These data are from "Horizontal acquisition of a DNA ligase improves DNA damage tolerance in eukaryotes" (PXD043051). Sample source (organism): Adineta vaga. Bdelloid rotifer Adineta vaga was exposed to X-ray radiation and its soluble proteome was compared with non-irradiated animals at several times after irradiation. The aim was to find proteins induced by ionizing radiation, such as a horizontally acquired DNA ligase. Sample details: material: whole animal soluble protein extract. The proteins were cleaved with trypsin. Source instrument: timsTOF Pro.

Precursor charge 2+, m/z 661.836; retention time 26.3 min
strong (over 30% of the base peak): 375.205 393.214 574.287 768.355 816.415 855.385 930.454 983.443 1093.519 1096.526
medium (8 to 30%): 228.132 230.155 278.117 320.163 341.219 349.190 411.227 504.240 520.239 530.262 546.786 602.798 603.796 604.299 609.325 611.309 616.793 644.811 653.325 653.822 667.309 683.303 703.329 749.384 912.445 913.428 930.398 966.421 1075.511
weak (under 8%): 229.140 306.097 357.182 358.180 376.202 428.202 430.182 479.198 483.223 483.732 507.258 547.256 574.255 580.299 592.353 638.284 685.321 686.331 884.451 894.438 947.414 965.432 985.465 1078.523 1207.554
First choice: none found
Precursor neutral mass: 1321.657 Da